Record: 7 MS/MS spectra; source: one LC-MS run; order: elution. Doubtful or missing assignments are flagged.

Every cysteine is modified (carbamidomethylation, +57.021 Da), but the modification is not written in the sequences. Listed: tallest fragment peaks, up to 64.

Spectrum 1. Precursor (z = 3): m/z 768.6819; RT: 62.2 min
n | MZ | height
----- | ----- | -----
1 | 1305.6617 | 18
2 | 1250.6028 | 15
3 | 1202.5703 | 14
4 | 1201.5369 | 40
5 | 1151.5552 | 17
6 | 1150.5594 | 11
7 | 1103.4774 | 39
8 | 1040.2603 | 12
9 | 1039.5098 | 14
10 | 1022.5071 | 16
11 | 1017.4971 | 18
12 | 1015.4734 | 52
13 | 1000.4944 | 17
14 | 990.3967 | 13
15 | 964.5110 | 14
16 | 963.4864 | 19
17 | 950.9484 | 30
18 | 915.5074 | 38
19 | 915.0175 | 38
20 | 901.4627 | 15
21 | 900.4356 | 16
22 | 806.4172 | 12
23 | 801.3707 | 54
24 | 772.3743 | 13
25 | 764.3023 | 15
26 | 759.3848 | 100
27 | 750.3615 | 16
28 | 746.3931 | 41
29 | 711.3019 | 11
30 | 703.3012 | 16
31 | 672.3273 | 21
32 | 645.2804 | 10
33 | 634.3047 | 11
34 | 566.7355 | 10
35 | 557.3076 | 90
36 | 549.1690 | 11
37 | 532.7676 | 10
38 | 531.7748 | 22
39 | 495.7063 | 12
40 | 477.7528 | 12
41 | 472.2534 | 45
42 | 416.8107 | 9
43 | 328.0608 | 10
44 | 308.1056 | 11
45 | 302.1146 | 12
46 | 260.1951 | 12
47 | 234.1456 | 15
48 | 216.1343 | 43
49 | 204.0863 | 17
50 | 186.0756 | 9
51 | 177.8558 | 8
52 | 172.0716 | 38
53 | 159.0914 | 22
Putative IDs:
- SKPGCSM(+15.99)PEIWDVEDPANAGK | 90%
Residues whose order the peaks leave open: S1-K2, P3-M7, P8-E9, P16-K21
Fragment matches: 159.0914 W immonium, 216.1343 b2, 495.7063 b9^2+, 557.3076 y6, 645.2804 b11^2+, 672.3273 y7, 764.3023 b7, 801.3707 y8, 900.4356 y9, 990.3967 b9, 1015.4734 y10, 1103.4774 b10, 1201.5369 y11

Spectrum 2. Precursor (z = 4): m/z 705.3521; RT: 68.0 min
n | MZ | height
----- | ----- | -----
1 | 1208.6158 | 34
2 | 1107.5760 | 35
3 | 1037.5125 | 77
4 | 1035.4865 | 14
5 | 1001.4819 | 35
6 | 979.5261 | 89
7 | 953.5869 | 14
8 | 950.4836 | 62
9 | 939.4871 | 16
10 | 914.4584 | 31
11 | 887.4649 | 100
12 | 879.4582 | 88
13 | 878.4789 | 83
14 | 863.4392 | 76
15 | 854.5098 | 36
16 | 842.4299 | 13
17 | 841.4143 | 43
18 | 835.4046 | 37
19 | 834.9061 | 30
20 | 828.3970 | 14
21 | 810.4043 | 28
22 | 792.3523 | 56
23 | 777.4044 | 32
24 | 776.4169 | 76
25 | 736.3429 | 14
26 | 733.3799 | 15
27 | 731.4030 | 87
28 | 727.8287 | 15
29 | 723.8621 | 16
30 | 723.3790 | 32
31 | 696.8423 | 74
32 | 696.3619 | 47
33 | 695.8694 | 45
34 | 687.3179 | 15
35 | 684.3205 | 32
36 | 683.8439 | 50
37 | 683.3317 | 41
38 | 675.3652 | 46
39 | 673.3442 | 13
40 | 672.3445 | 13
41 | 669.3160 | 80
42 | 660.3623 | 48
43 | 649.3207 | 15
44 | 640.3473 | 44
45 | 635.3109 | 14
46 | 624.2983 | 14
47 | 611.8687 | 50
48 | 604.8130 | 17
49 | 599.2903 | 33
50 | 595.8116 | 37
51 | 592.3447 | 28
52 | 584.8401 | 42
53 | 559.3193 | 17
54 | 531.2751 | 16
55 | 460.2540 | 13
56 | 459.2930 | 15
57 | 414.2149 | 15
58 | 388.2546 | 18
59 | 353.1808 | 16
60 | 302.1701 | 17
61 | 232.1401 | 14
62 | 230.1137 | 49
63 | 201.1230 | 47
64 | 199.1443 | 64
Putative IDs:
- VVECKPQPCVVSVEGLSSSTTDAQLK | 90%
Residues whose order the peaks leave open: E3-Q7, P8-V10, V11-G15, T21-D22, Q24-K26
Fragment matches: 199.1443 b2, 388.2546 y3, 459.2930 y4, 599.2903 b10^2+, 675.3652 y6, 683.3317 b12-H2O^2+, 776.4169 y7, 834.9061 b15^2+, 835.4046 b15^2+ M+1, 841.4143 b7, 863.4392 y8, 950.4836 y9, 1037.5125 y10

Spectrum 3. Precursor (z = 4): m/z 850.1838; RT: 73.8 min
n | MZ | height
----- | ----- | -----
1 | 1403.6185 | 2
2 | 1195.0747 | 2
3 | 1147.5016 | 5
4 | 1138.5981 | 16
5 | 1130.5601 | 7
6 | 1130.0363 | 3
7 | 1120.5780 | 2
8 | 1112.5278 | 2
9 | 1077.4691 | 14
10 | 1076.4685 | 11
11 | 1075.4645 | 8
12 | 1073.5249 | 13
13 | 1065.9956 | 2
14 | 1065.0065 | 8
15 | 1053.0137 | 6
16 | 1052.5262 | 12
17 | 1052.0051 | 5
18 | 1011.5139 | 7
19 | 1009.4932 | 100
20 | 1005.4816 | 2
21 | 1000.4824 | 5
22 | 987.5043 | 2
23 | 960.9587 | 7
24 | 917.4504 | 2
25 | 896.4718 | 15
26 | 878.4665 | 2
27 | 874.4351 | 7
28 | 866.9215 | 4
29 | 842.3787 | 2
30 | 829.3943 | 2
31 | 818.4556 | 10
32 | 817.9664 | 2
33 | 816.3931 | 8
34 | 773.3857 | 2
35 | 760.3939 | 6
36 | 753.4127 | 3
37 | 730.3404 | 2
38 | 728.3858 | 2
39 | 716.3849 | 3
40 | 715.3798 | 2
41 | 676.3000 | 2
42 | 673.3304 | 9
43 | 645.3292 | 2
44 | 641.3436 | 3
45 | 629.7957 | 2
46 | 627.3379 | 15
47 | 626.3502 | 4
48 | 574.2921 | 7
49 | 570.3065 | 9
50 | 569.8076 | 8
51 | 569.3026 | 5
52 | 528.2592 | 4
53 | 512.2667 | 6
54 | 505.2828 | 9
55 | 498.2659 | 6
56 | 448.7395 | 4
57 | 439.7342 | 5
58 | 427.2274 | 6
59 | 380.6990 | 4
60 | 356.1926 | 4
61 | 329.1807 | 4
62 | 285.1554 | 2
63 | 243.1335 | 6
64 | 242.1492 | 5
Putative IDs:
- TPETVVPTALELQPSTSTDRPVTSEPTSQATR as its M+1 isotope | 90%
Residues whose order the peaks leave open: T1-V5, P7-A9, L10-E11, S17-D19, R20-E25, P26-R32
Fragment matches: 242.1492 int. LQ, 243.1335 int. LE, 380.6990 y7^2+, 528.2592 b5, 627.3379 b6, 645.3292 y6-H2O, 673.3304 y19^3+, 715.3798 y13^2+, 760.3939 y7, 866.9215 y16^2+, 878.4665 b9-H2O, 896.4718 b9, 917.4504 y17^2+, 960.9587 y18^2+, 1000.4824 y19-H2O^2+, 1009.4932 y19^2+, 1065.0065 y20-NH3^2+, 1073.5249 y20^2+, 1120.5780 b11-H2O, 1138.5981 b11

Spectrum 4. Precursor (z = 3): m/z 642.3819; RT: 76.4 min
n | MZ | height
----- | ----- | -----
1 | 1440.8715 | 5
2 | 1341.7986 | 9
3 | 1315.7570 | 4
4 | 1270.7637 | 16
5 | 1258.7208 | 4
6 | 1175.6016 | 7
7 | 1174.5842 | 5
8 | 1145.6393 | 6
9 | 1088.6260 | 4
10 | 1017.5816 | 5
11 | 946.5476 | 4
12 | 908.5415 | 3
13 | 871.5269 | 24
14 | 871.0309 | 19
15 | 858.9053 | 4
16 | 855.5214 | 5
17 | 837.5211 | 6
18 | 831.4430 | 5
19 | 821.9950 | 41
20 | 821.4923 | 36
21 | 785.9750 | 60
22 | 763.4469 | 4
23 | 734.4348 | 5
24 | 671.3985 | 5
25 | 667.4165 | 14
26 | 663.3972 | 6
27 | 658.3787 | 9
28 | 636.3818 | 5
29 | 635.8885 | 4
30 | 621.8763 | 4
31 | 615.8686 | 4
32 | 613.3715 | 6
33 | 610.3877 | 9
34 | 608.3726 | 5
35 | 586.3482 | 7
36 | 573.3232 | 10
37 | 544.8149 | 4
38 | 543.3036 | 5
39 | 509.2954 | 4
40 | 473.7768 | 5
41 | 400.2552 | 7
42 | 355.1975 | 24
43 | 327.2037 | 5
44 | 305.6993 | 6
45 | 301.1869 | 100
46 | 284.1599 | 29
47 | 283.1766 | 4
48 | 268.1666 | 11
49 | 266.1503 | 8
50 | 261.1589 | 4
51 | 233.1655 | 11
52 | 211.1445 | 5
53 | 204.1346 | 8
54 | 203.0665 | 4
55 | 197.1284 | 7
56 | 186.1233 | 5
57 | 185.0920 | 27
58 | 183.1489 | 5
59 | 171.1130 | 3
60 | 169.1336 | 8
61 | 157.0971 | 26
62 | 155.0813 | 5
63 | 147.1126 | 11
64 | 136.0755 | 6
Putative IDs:
- SPVAPARGPLAAGLGPLVPGK | 99%
Residues whose order the peaks leave open: P5-L10, P16-L17
Fragment matches: 147.1126 y1, 155.0813 int. GP, 157.0971 a2, 169.1336 int. PV-CO, 171.1130 int. VA, 183.1489 int. PL-CO, 185.0920 b2, 186.1233 y2-H2O, 197.1284 int. PV, 204.1346 y2, 211.1445 int. PL, 266.1503 b3-H2O, 268.1666 int. PVA, 283.1766 y3-H2O, 284.1599 b3, 301.1869 y3, 305.6993 y6^2+, 327.2037 a4, 355.1975 b4, 400.2552 y4, 473.7768 b10^2+, 509.2954 b11^2+, 544.8149 b12^2+, 573.3232 b13^2+, 610.3877 y6, 613.3715 y20^3+, 636.3818 prec-H2O^3+, 658.3787 b15^2+, 667.4165 y7, 763.4469 b17^2+, 785.9750 y17^2+, 821.4923 y18^2+, 821.9950 y18^2+ M+1, 837.5211 y9, 871.0309 y19^2+, 871.5269 y19^2+ M+1, 946.5476 b10, 1017.5816 b11, 1088.6260 b12, 1145.6393 b13, 1258.7208 b14, 1315.7570 b15

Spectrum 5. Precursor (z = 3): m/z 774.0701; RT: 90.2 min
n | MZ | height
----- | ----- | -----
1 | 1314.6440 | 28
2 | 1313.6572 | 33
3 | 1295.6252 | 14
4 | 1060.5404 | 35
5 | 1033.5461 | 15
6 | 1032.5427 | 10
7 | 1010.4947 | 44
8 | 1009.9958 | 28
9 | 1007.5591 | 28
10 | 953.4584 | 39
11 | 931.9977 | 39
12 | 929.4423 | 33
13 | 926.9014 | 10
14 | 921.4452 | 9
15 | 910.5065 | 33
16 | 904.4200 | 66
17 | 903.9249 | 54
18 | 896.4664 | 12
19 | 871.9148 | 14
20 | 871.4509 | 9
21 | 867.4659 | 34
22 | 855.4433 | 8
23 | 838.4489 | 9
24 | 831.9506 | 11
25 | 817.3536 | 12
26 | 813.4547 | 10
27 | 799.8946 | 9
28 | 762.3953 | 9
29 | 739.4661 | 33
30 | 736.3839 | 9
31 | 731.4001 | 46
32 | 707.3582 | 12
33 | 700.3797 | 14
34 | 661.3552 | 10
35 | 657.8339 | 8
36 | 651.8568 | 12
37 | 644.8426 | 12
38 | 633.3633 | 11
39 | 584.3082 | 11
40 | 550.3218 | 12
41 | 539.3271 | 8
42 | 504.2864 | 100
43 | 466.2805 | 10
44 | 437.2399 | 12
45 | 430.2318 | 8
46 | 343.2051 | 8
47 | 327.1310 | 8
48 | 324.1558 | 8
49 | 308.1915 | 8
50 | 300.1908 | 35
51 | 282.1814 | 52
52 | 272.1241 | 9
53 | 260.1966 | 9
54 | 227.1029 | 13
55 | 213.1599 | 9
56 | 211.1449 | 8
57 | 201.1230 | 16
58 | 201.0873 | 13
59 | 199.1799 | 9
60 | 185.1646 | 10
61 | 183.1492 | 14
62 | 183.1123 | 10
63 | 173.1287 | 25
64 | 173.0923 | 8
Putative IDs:
- EASGLAEGRFPPTPPLFSPPPR | 90%
Residues whose order the peaks leave open: E1-A2, S3-L5, G8-F10, P11-T13, F17-S18, P19-R22
Fragment matches: 173.0923 a2, 201.0873 b2, 327.1310 b4-H2O, 466.2805 y4, 504.2864 y9^2+, 651.8568 y12^2+, 700.3797 y6, 813.4547 y7, 831.9506 y15^2+, 896.4664 y16^2+, 910.5065 y8, 931.9977 y17^2+, 1007.5591 y9, 1295.6252 b13-H2O, 1313.6572 b13

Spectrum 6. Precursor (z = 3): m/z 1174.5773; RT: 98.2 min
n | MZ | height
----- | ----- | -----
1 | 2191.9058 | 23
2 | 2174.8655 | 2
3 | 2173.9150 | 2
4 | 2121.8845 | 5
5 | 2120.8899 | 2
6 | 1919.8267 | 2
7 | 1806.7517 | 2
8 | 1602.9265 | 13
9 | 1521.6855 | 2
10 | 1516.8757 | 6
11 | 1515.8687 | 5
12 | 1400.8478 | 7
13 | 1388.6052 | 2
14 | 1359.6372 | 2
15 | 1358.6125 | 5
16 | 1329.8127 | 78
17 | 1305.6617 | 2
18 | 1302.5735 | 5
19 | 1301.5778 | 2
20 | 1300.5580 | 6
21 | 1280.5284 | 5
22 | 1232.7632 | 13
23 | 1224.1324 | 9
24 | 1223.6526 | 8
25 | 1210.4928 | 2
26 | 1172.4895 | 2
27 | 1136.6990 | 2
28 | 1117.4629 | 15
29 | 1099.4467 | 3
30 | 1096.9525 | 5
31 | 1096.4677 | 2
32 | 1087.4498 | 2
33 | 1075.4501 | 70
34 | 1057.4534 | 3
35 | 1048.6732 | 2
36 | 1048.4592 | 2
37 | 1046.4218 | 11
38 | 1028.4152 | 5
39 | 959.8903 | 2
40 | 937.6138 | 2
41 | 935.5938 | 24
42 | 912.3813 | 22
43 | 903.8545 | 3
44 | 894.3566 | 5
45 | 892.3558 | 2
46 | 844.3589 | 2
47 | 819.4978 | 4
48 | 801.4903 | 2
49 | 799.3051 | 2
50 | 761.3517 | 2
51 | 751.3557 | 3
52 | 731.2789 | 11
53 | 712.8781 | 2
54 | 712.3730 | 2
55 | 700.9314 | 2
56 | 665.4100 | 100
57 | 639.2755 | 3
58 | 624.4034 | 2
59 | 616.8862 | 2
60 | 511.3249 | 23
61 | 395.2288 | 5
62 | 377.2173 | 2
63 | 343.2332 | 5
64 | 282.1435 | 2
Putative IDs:
- HSLGEDCIYPQSSESDISDAPPSLPLTIPAPVK as its M+1 isotope | 90%
Residues whose order the peaks leave open: H1-D6, S12-I17, P22-S23, P25-T27, P29-A30, P31-K33
Fragment matches: 282.1435 int. PPS, 343.2332 y3, 395.2288 int. PPSL, 511.3249 y5, 616.8862 y12^2+, 624.4034 y6, 639.2755 b6, 665.4100 y13^2+, 700.9314 y14^2+, 799.3051 b7, 894.3566 b16-H2O^2+, 912.3813 b8, 935.5938 y9, 1048.6732 y10, 1057.4534 b9-H2O, 1075.4501 b9, 1087.4498 b20-H2O^2+, 1096.4677 b20^2+, 1172.4895 b10, 1223.6526 y24^2+, 1232.7632 y12, 1300.5580 b11, 1329.8127 y13, 1400.8478 y14, 1515.8687 y15, 1516.8757 y15 M+1, 1602.9265 y16, 2120.8899 b19, 2121.8845 b19 M+1, 2173.9150 b20-H2O, 2174.8655 b20-NH3, 2191.9058 b20

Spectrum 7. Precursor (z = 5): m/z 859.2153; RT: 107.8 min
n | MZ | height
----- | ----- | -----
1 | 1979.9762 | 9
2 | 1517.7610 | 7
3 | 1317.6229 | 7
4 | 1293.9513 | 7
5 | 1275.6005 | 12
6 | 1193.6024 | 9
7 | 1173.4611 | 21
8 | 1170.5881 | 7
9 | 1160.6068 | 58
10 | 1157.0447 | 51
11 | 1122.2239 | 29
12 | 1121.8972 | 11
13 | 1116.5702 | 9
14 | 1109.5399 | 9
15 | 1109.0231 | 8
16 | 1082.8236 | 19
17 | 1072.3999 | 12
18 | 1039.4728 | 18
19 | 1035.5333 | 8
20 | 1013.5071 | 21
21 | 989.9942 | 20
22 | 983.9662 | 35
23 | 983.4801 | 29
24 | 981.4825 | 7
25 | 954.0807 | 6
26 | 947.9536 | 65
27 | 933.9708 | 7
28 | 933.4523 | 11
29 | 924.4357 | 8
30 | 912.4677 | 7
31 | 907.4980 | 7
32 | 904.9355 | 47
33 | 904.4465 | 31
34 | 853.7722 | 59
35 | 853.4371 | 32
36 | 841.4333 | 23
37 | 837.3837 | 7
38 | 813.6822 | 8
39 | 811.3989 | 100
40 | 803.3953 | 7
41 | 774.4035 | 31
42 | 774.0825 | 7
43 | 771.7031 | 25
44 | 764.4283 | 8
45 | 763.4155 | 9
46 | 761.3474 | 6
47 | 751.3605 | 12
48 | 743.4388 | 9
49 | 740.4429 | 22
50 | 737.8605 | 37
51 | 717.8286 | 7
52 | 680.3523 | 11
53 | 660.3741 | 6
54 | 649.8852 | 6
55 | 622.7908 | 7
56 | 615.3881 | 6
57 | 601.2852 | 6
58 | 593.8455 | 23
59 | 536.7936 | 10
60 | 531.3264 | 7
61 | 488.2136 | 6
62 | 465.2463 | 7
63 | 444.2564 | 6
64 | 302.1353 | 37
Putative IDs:
- SVDLGEDNVTEQTNHIIIPSYASWFDYNCIHVIERR as its M+1 isotope | 80%
- something else | 20%
Fragment matches: 302.1353 b3, 601.2852 b6, 680.3523 y10^2+, 737.8605 y11^2+, 771.7031 y18^3+, 811.3989 y12^2+, 904.4465 y13^2+, 924.4357 b17-H2O^2+, 933.4523 b17^2+, 947.9536 y14^2+, 981.4825 b18-NH3^2+, 983.4801 y15^2+, 989.9942 b18^2+, 1157.0447 y18^2+

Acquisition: This sample is of Homo sapiens origin. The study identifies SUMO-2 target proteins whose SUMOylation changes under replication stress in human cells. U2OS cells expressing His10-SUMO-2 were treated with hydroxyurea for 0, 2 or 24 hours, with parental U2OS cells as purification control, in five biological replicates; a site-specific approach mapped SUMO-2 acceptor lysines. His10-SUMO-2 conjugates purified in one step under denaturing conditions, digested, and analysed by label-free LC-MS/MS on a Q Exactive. Sample conditions: strain: U2OS; treatment: hydroxyurea; time: 2 h; extract: His10-SUMO-2 conjugate purification (denaturing). The digesting enzyme was trypsin. For these spectra the fragmentation method was HCD.